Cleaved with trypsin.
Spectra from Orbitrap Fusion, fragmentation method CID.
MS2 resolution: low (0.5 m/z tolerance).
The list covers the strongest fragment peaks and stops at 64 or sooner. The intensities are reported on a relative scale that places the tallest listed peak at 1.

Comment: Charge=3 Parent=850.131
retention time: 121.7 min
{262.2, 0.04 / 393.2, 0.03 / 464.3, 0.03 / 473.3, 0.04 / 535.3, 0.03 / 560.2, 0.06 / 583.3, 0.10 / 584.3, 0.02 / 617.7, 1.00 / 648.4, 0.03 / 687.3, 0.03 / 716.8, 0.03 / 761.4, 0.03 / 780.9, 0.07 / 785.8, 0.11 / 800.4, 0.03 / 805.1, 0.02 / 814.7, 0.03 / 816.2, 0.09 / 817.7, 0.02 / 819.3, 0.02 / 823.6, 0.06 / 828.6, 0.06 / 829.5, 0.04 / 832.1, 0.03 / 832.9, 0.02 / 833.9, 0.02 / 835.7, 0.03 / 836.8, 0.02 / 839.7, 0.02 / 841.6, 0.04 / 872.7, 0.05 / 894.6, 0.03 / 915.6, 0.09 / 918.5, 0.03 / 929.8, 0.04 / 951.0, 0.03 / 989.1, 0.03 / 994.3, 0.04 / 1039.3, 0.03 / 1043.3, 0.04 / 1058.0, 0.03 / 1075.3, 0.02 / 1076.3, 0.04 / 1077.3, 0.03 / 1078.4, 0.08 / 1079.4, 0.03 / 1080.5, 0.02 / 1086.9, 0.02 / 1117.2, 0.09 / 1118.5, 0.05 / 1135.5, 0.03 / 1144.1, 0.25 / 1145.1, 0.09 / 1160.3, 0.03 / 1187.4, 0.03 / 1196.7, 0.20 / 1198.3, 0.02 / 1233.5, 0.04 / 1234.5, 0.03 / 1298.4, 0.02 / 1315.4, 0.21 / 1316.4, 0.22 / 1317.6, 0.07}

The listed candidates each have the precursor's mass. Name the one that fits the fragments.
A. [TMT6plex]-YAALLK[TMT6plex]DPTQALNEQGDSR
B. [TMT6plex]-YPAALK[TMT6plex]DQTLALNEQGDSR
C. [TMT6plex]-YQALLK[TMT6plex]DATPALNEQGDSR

Final answer: A, [TMT6plex]-YAALLK[TMT6plex]DPTQALNEQGDSR.

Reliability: near certain
Labelled peaks: 805.1 y7, 1117.2 y10 +QAL, 1315.4 y12 +PT, 951.0 y15++ +LK[TMT6plex]D, 1078.4 y18++ +AAL, 648.4 b4, 761.4 b5 +L, 1118.5 b6 +K[TMT6plex], 1233.5 b7 +D, 617.7 b7++, 816.2 b11++, 1058.0 b15++, 1144.1 b17++ +GD, 1187.4 b18++ +S, 1234.5 b7 isotope